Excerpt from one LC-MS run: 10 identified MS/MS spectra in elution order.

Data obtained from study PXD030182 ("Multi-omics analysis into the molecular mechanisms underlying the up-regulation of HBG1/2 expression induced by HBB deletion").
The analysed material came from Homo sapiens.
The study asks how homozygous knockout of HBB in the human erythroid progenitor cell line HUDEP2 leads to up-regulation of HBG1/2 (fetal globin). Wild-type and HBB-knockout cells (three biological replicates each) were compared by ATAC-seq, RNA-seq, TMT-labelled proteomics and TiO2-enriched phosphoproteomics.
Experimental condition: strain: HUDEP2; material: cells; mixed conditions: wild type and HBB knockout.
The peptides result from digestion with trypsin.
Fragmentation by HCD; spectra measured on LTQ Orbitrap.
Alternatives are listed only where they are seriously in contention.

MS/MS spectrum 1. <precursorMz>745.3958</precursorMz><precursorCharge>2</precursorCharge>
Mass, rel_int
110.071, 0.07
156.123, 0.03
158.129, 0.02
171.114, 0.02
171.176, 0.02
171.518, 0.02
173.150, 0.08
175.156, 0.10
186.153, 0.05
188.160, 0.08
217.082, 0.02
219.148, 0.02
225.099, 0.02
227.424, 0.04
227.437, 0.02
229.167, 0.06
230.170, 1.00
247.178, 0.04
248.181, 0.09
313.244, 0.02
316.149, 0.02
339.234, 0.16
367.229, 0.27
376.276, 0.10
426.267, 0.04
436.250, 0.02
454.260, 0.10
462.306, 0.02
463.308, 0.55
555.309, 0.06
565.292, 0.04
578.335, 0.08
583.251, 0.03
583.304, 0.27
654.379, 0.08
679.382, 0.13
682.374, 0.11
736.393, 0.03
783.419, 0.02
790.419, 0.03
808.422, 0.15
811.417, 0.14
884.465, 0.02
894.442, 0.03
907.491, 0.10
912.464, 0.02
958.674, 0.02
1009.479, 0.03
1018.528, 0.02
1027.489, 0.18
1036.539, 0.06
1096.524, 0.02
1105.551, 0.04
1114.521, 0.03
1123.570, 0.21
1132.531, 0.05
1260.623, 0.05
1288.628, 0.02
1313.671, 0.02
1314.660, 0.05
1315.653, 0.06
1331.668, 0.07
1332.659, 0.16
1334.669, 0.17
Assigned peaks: {"y1 +K(tmt)": 376.276, "y2 +S": 463.308, "y3 +D": 578.335, "y4 +T": 679.382, "y5 +E": 808.422, "y6 +V": 907.491, "y7 +E": 1036.539, "y8 +S": 1123.570, "b1 +(tmt)-H": 367.229, "b2 +S": 454.260, "b3 +E": 583.304, "b4 +V": 682.374, "b5 +E": 811.417, "b6 +T": 912.464, "b7 +D": 1027.489, "b8 +S": 1114.521, "y5-H2O": 790.419, "y7-H2O": 1018.528, "y8-H2O": 1105.551, "b2-H2O": 436.250, "b3-H2O": 565.292, "b7-H2O": 1009.479, "a1": 339.234, "a2": 426.267, "a3": 555.309, "a4": 654.379, "a5": 783.419, "a6": 884.465, "precursor-H2O++": 736.393, "int(SE)": 217.082, "int(SEV)": 316.149, "imm H": 110.071, "whole tag": 230.170}
Suggested sequence: (tmt)-HSEVETDSK(tmt) [90%]
Molecular formula: C57[13C]8H106N14[15N]2O23; Error: -3.7 ppm; Share of listed intensity explained: 74%; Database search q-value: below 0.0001; Stretches of unproven order: none

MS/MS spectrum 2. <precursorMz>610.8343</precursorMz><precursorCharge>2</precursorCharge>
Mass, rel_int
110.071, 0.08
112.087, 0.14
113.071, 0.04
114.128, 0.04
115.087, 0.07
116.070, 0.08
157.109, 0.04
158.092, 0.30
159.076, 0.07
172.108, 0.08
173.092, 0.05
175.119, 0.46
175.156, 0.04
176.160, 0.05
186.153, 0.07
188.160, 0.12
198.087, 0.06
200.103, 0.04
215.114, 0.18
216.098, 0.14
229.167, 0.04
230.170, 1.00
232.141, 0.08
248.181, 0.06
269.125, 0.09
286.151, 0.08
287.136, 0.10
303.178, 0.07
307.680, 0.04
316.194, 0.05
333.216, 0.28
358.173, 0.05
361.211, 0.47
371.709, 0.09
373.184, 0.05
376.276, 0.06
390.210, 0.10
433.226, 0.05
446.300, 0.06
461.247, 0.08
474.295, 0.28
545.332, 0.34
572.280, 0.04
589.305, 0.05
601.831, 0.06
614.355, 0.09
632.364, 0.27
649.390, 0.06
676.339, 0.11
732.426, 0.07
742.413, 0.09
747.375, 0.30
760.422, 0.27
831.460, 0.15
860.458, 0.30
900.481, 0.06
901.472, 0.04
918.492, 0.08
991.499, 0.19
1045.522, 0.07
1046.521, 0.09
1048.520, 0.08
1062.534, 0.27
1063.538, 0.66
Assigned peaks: {"y1 +R": 175.119, "y2 +G": 232.141, "y3 +A": 303.178, "y4 +S": 390.210, "y5 +A": 461.247, "y6 +Q": 589.305, "y7 +S": 676.339, "y8 +A": 747.375, "y9 +L": 860.458, "b1 +(tmt)-M": 361.211, "b2 +L": 474.295, "b3 +A": 545.332, "b4 +S": 632.364, "b5 +Q": 760.422, "b6 +A": 831.460, "b7 +S": 918.492, "y1-H2O": 157.109, "y1-NH3": 158.092, "y2-NH3": 215.114, "y3-NH3": 286.151, "y4-NH3": 373.184, "y6-NH3": 572.280, "b4-H2O": 614.355, "b5-H2O": 742.413, "b7-H2O": 900.481, "b7-NH3": 901.472, "a1": 333.216, "a2": 446.300, "a5": 732.426, "precursor-H2O++": 601.831, "int(AS)": 159.076, "int(QA-CO)": 172.108, "int(SQ-H2O)": 198.087, "int(QA)": 200.103, "int(SQ)": 216.098, "int(ASQ-H2O)": 269.125, "int(ASQ)": 287.136, "int(ASQA)": 358.173, "imm R-NH3": 112.087, "whole tag": 230.170}
Suggested sequence: (tmt)-MLASQASAGR [99%]
Molecular formula: C47[13C]4H90N15[15N]O16S; Error: -0.4 ppm; Share of listed intensity explained: 73%; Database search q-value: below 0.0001; Stretches of unproven order: none

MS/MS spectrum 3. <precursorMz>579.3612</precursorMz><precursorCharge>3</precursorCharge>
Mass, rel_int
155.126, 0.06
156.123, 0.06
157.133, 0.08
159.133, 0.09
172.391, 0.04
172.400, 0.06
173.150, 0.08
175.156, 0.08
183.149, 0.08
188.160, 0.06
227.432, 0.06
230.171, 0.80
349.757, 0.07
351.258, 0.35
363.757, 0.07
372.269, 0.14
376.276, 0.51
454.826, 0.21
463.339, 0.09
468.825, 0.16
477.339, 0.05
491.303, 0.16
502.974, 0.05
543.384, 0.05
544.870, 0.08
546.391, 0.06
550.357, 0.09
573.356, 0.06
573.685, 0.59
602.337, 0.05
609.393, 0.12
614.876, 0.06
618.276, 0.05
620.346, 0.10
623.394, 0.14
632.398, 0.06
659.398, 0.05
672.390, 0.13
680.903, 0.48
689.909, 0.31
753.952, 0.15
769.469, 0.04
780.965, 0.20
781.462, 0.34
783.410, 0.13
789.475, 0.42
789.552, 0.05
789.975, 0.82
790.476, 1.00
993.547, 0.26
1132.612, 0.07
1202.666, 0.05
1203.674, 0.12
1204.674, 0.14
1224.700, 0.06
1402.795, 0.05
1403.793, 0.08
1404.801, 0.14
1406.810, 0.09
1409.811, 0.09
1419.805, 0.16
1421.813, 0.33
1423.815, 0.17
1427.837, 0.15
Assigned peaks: {"y1 +K(tmt)": 376.276, "y2 +D": 491.303, "y3 +E": 620.346, "y4 +Y": 783.410, "y6 +PI": 993.547, "b2++ +(tmt)-K(tmt)R": 372.269, "b4++ +PI": 477.339, "b6++ +YE": 623.394, "b7++ +D": 680.903, "y3-H2O": 602.337, "y7-NH3": 1132.612, "b2-NH3++": 363.757, "b4-NH3++": 468.825, "b5-NH3++": 550.357, "b6-NH3++": 614.876, "b7-NH3++": 672.390, "precursor-H2O+++": 573.356, "precursor-NH3+++": 573.685, "int(PIYED)": 618.276, "whole tag": 230.171}
Suggested sequence: (tmt)-K(tmt)RPIYEDK(tmt) [99%]
Molecular formula: C71[13C]12H137N16[15N]3O20; Error: +1.0 ppm; Share of listed intensity explained: 37%; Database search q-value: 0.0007; Stretches of unproven order: K1-R2, P3-I4

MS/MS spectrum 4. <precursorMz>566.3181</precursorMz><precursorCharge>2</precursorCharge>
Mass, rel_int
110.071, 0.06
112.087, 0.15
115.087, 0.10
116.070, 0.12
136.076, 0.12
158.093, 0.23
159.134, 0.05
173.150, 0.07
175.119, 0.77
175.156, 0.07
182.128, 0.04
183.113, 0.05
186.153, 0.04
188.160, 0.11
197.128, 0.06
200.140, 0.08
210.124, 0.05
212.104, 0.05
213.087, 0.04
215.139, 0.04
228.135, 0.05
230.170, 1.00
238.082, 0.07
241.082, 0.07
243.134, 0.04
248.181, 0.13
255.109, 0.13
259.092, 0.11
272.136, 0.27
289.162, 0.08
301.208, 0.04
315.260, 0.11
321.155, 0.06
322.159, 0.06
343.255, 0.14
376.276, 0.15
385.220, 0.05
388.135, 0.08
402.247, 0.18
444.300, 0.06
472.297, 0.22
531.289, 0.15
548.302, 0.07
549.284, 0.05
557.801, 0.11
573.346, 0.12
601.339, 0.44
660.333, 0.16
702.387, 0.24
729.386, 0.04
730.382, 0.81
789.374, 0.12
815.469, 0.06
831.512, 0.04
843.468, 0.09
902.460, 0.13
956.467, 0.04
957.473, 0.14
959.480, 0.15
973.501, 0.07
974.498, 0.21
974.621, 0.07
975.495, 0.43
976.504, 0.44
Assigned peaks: {"y1 +R": 175.119, "y2 +N": 289.162, "y3 +I": 402.247, "y4 +E": 531.289, "y5 +E": 660.333, "y6 +E": 789.374, "b1 +(tmt)-L": 343.255, "b2 +E": 472.297, "b3 +E": 601.339, "b4 +E": 730.382, "b5 +I": 843.468, "y1-NH3": 158.093, "y2-NH3": 272.136, "y3-NH3": 385.220, "y5-NH3++": 322.159, "a1": 315.260, "a2": 444.300, "a3": 573.346, "a4": 702.387, "a5": 815.469, "precursor-NH3++": 557.801, "int(IN-CO)": 200.140, "int(EI-CO)": 215.139, "int(IN)": 228.135, "int(EE-H2O)": 241.082, "int(EI)": 243.134, "int(EE)": 259.092, "int(EEE)": 388.135, "imm R-NH3": 112.087, "whole tag": 230.170}
Suggested sequence: (tmt)-LEEEINR [90%]
Molecular formula: C45[13C]4H83N12[15N]O17; Error: +7.2 ppm; Share of listed intensity explained: 63%; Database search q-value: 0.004; Stretches of unproven order: none

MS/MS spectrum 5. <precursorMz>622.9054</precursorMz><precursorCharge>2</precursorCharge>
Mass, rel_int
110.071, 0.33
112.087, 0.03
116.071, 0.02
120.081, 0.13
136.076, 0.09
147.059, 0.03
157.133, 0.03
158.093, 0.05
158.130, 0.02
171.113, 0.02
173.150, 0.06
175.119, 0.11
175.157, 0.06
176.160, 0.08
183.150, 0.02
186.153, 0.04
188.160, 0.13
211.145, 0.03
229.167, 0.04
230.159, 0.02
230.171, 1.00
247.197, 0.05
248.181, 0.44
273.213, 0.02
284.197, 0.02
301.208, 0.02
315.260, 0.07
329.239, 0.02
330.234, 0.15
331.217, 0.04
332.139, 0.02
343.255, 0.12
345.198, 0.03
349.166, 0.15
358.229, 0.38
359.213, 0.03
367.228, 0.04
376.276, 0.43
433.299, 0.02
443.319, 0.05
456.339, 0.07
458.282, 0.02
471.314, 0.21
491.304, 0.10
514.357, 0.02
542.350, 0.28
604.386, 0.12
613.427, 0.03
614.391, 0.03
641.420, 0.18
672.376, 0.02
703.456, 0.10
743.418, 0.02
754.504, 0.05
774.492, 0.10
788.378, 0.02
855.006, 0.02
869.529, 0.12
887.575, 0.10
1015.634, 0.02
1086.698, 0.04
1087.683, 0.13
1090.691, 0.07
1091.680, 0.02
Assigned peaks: {"y1 +K(tmt)": 376.276, "y2 +D": 491.304, "y3 +L": 604.386, "y4 +V": 703.456, "y5 +A": 774.492, "y6 +L": 887.575, "b1 +(tmt)-Q": 358.229, "b2 +L": 471.314, "b3 +A": 542.350, "b4 +V": 641.420, "b5 +L": 754.504, "b6 +D": 869.529, "a1": 330.234, "a2": 443.319, "a3": 514.357, "a4": 613.427, "precursor-NH3++": 614.391, "int(LAV)": 284.197, "whole tag": 230.171}
Suggested sequence: (tmt)-QLAVLDK(tmt) [99%]
Molecular formula: C51[13C]8H103N11[15N]2O15; Error: +4.6 ppm; Share of listed intensity explained: 54%; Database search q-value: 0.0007; Stretches of unproven order: none

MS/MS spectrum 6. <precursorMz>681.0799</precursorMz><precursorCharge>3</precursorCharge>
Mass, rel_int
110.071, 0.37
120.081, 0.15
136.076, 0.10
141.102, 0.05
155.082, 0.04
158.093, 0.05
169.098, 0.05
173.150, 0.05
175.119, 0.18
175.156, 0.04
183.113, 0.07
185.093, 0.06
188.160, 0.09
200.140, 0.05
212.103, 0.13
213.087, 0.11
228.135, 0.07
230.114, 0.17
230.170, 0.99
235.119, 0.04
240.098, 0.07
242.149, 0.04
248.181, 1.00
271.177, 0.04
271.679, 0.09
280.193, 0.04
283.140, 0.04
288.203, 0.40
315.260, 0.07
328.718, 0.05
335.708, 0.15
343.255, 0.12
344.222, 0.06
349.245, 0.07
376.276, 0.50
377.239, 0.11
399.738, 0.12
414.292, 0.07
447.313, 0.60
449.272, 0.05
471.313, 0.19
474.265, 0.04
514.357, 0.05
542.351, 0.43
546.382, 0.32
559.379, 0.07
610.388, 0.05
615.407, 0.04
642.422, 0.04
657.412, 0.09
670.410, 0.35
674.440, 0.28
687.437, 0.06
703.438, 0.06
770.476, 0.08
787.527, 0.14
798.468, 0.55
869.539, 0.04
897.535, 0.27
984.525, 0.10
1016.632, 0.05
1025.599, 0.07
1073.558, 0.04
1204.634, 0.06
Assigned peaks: {"y1 +K(tmt)": 376.276, "y2 +A": 447.313, "y3 +V": 546.382, "y4 +Q": 674.440, "y5 +I": 787.527, "y7 +TQ": 1016.632, "b1 +(tmt)-L": 343.255, "b2 +A": 414.292, "b3 +G": 471.313, "b4 +A": 542.351, "b5 +Q": 670.410, "b6 +Q": 798.468, "b7 +V": 897.535, "b8 +Q": 1025.599, "y4-NH3": 657.412, "a1": 315.260, "a4": 514.357, "a6": 770.476, "a7": 869.539, "int(QV-CO)": 200.140, "int(QT-H2O)": 212.103, "int(QV)": 228.135, "int(QT)": 230.114, "int(QI)": 242.149, "whole tag": 230.170}
Suggested sequence: (tmt)-LAGAQQVQTQIQVAK(tmt) [99%]
Molecular formula: C84[13C]8H159N23[15N]2O26; Error: +4.0 ppm; Share of listed intensity explained: 57%; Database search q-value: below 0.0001; Stretches of unproven order: T9-Q10

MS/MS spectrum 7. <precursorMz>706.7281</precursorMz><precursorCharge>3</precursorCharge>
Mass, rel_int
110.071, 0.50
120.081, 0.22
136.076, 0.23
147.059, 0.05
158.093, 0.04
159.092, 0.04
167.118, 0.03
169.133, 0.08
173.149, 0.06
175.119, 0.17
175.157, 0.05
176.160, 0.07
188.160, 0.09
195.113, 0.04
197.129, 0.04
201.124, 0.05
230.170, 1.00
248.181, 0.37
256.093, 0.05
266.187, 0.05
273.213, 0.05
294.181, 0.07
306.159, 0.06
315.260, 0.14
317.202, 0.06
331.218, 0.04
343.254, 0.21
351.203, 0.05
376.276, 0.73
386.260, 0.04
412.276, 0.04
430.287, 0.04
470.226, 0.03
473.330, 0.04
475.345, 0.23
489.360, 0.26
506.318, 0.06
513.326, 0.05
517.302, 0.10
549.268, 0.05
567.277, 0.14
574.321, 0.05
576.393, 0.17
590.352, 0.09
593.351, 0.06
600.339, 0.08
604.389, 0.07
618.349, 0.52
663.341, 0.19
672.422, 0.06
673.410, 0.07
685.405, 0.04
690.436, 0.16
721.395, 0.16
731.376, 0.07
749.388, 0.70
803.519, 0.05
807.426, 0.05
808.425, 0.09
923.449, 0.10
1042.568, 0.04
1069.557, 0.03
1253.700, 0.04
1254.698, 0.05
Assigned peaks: {"y1 +K[+229.1629]": 376.276, "y2 +V": 475.345, "y3 +T": 576.393, "y4 +N": 690.436, "y5 +L": 803.519, "y11++": 685.405, "b1 +[+229.1629]-L": 343.254, "b2 +C[+71.0371]": 517.302, "b3 +T": 618.349, "b4 +M": 749.388, "b7 +PPV": 1042.568, "y4-H2O": 672.422, "y4-NH3": 673.410, "b3-H2O": 600.339, "b4-H2O": 731.376, "a1": 315.260, "a3": 590.352, "a4": 721.395, "int(PPV)": 294.181, "int(PPVG)": 351.203, "int(PVGTD)": 470.226, "int(PPVGTD)": 567.277, "whole tag": 230.170}
Suggested sequence: [+229.1629]-LC[+71.0371]TMPPVGTDLNTVK[+229.1629] [90%]

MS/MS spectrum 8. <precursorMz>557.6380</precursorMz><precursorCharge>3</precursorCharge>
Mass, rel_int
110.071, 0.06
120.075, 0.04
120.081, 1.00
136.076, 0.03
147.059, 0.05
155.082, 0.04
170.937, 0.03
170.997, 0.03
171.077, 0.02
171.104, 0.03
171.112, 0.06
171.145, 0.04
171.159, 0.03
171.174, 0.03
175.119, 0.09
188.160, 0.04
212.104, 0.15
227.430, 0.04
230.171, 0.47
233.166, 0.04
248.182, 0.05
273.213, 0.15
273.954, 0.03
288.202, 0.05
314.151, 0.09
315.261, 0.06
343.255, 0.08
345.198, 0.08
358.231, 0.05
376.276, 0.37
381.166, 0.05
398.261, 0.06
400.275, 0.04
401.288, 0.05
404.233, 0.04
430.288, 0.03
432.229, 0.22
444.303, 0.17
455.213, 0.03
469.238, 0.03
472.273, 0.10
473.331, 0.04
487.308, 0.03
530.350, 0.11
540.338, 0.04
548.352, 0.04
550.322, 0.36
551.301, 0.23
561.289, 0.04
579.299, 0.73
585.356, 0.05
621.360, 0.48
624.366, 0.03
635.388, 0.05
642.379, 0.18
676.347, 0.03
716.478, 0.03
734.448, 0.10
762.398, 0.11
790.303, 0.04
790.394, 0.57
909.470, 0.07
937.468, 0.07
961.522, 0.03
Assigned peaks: {"y1 +K[+229.1629]": 376.276, "y2 +C[+71.0371]": 550.322, "y3 +A": 621.360, "y4 +L": 734.448, "b1 +[+229.1629]-D": 345.198, "b2 +S": 432.229, "b3 +F": 579.299, "b4 +P": 676.347, "b5 +N": 790.394, "b6 +F": 937.468, "b3-H2O": 561.289, "a2": 404.233, "a3": 551.301, "a5": 762.398, "a6": 909.470, "int(PN)": 212.104, "imm F": 120.081, "whole tag": 230.171}
Suggested sequence: [+229.1629]-DSFPNFLAC[+71.0371]K[+229.1629] [90%]

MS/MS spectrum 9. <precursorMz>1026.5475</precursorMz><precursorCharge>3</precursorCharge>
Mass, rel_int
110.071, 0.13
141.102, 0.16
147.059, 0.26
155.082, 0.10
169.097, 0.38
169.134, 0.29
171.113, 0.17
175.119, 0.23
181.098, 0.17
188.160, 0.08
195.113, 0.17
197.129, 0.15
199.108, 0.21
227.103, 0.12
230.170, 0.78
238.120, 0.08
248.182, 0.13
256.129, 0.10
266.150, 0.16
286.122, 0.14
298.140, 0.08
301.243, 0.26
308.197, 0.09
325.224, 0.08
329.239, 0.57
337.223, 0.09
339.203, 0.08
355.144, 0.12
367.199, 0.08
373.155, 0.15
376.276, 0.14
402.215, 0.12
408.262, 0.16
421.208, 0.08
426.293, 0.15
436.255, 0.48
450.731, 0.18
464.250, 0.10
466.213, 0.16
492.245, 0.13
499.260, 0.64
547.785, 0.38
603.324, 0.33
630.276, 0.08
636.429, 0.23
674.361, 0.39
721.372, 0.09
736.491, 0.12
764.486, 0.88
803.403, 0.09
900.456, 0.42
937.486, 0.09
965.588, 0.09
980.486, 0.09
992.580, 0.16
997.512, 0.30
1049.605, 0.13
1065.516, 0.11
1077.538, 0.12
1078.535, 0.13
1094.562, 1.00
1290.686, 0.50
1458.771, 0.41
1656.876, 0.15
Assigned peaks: {"y1 +R": 175.119, "y5": 603.324, "y6 +A": 674.361, "y7 +E": 803.403, "y8 +P": 900.456, "y8++": 450.731, "y9 +P": 997.512, "y9++": 499.260, "y10 +P": 1094.562, "y10++": 547.785, "y12 +PV": 1290.686, "y14 +PA": 1458.771, "y16 +PT": 1656.876, "b1 +[+229.1629]-V": 329.239, "b2 +P": 426.293, "b4 +PL": 636.429, "b5 +Q": 764.486, "b7 +PM": 992.580, "b8 +G": 1049.605, "y3-NH3": 402.215, "y9-NH3": 980.486, "y10-NH3": 1077.538, "y14-NH3++": 721.372, "a1": 301.243, "a5": 736.491, "int(PA-CO)": 141.102, "int(GP)": 155.082, "int(PA)": 169.097, "int(PV-CO)": 169.134, "int(PT-CO)": 171.113, "int(PT-H2O)": 181.098, "int(PP)": 195.113, "int(PV)": 197.129, "int(PT)": 199.108, "int(PE)": 227.103, "int(GPT-H2O)": 238.120, "int(GPT)": 256.129, "int(PAP)": 266.150, "int(PMG)": 286.122, "int(PEA)": 298.140, "int(PPL)": 308.197, "int(PLQ)": 339.203, "int(PTC[+71.0371]-H2O)": 355.144, "int(PTPA)": 367.199, "int(PTC[+71.0371])": 373.155, "int(PPPE)": 421.208, "int(PPLQ)": 436.255, "int(PTPAP)": 464.250, "int(PPPEA)": 492.245, "whole tag": 230.170, "y10-NH3 13C": 1078.535}
Suggested sequence: [+229.1629]-VPPLQPMGPTC[+71.0371]PTPAPVPPPEAPSPFR [90%]

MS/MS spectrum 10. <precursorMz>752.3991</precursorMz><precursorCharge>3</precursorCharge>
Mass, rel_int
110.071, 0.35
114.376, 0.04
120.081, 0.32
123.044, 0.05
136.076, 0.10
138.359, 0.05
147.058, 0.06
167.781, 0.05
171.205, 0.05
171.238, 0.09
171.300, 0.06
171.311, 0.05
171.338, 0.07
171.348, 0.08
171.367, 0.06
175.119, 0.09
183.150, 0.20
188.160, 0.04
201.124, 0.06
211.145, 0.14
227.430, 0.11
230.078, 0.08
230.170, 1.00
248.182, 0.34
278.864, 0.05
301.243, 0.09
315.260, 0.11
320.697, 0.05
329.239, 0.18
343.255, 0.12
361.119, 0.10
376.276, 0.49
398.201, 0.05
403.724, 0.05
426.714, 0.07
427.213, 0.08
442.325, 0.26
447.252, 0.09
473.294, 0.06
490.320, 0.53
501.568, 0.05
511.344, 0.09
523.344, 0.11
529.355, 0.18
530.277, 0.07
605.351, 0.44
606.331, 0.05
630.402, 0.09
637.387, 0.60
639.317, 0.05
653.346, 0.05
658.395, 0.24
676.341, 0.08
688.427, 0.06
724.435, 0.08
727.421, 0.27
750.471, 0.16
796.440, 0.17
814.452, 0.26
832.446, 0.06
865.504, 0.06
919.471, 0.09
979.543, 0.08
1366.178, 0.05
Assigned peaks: {"y1 +K[+229.1629]": 376.276, "y2 +N": 490.320, "y3 +F": 637.387, "y4 +I": 750.471, "y5 +D": 865.504, "y6 +N": 979.543, "b1 +[+229.1629]-V": 329.239, "b2 +L": 442.325, "b3 +S": 529.355, "b4 +E": 658.395, "b5 +C[+71.0371]": 832.446, "b6 +S": 919.471, "y2-NH3": 473.294, "b3-H2O": 511.344, "a1": 301.243, "a4": 630.402, "imm F": 120.081, "whole tag": 230.170}
Suggested sequence: [+229.1629]-VLSEC[+71.0371]SPLM[+15.9949]NDIFNK[+229.1629] [90%]